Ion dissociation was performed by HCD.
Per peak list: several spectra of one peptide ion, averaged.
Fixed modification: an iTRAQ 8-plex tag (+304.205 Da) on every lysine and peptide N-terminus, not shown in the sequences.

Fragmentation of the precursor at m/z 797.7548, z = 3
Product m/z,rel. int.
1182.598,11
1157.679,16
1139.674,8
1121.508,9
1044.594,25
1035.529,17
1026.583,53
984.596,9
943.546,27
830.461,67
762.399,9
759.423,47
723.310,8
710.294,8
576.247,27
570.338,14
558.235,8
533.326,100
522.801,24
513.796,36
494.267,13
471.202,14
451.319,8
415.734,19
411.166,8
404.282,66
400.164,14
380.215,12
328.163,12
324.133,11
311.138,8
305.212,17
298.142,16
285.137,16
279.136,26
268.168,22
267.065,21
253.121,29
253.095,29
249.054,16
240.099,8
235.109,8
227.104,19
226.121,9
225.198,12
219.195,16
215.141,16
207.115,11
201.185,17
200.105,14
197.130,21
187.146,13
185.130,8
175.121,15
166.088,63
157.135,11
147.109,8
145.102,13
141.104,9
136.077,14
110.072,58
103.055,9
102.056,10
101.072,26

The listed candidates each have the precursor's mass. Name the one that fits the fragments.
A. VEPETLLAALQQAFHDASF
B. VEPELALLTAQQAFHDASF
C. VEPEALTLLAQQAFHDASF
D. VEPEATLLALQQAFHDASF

Answer: C (VEPEALTLLAQQAFHDASF). Per candidate, the matched b and y ions number 8 for A, 9 for B, 12 for C and 10 for D.

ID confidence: 99%
Fragment matches:
166.088,y1
253.121,y2
576.247,y5
723.310,y6
1121.508,y10
404.282,b1
533.326,b2
759.423,b4
830.461,b5
943.546,b6
1044.594,b7
1157.679,b8
235.109,y2-H2O
558.235,y5-H2O
1026.583,b7-H2O
1139.674,b8-H2O
157.135,int. AL-CO
185.130,int. AL
187.146,int. LT-CO
197.130,int. LT-H2O
200.105,int. AQ
215.141,int. LT
227.104,int. EP
253.095,int. HD
285.137,int. FH
298.142,int. PEA
324.133,int. HDA
328.163,int. AQQ
400.164,int. FHD
411.166,int. HDAS
471.202,int. AFHD
101.072,imm. Q
102.056,imm. E
110.072,imm. H
305.212,tag ion